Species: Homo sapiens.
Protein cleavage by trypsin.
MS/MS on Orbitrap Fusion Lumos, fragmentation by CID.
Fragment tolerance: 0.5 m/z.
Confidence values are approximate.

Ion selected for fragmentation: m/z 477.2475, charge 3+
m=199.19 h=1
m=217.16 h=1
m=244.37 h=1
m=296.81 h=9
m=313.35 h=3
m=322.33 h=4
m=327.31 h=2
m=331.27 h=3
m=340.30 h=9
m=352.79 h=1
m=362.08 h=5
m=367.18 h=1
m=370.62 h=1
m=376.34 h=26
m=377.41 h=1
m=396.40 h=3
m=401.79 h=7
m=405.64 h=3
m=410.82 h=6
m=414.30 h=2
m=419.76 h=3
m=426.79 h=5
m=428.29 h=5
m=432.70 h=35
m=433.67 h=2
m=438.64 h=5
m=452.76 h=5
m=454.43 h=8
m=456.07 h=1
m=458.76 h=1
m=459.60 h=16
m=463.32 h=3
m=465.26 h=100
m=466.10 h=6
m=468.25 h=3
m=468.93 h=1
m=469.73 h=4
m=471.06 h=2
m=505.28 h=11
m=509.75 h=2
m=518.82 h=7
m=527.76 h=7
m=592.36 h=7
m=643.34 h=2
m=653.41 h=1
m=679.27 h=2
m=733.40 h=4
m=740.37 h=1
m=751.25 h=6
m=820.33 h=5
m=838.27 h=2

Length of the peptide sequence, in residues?
Residues: 9.

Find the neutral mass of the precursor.
Subtract 1.00728 from the m/z and multiply the result by 3: 1428.721 Da.

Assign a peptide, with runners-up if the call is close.
[TMT6plex]-AVS[Phospho]PSSSEK[TMT6plex] 0.98

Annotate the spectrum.
296.81 -> y3++ | 340.30 -> y4++ | 376.34 -> y1 or b5++ | 419.76 -> b6++ | 432.70 -> y6++ | 463.32 -> b7++ | 505.28 -> y2 | 527.76 -> b8++ | 592.36 -> y3 | 653.41 -> b5-H3PO4 | 679.27 -> y4 | 733.40 -> b5-H2O | 740.37 -> b6-H3PO4 | 751.25 -> b5 | 820.33 -> b6-H2O

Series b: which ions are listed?
b5, b6, b7 and b8.

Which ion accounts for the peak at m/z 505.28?
Peak at m/z 505.28, assigned y2: the last 2 residues (EK), charge 1+.